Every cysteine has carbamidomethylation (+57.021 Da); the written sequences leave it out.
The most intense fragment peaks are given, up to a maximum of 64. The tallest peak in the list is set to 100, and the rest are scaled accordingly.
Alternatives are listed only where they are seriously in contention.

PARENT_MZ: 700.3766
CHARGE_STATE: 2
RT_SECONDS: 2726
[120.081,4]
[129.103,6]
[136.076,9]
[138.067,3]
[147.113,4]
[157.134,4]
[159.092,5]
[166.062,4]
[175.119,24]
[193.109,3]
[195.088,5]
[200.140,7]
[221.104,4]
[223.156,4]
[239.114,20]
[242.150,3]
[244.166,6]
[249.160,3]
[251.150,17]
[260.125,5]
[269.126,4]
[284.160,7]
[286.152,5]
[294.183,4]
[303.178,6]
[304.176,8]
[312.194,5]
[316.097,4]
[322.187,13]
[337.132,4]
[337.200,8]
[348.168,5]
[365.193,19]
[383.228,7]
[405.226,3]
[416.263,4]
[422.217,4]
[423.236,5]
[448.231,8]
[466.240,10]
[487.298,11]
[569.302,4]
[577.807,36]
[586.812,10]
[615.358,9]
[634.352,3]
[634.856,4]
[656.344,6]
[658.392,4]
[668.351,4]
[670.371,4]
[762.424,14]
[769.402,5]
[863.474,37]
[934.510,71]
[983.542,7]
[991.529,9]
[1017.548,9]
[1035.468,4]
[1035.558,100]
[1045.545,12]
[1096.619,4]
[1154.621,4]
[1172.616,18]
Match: (carb)-ALHTATFQALQR
Certainty: almost certain, 99%
Could also be: -
Formula: C61H98N20O18
Backbone bonds with an ion: 10 of 11
Source protein: Protein unc-13 homolog D (UNC13D, Q70J99)
Protein positions: 868-879
Protein's organism: Homo sapiens
Observed mass: 1398.739 Da
Residues the ladder does not order: A1-L2
Ions assigned: 120.081 = imm. F | 175.119 = y(1) | 200.140 = a(2) | 221.104 = internal HT-H2O | 223.156 = internal LH-CO | 239.114 = internal HT | 242.150 = internal LQ | 251.150 = internal LH | 286.152 = y(2)-NH3 | 303.178 = y(2) | 337.200 = a(3) | 365.193 = b(3) | 416.263 = y(3) | 423.236 = y(7)-H2O++ | 448.231 = b(4)-H2O | 466.240 = b(4) | 487.298 = y(4) | 577.807 = y(10)-H2O++ | 586.812 = y(10)++ | 615.358 = y(5) | 634.352 = y(11)-H2O++ | 634.856 = y(11)-H2O++ iso1 | 762.424 = y(6) | 863.474 = y(7) | 934.510 = y(8) | 1017.548 = y(9)-H2O | 1035.558 = y(9) | 1172.616 = y(10)

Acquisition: The material is from Homo sapiens. The sample: clinical group: histologically normal; time: adult; material: monocytes; extract: basic reversed-phase peptide fractionation; method: basic reversed-phase fractionation, LTQ Orbitrap Elite; fraction: 21. Proteins were cut into peptides with trypsin. Ion dissociation was performed by HCD.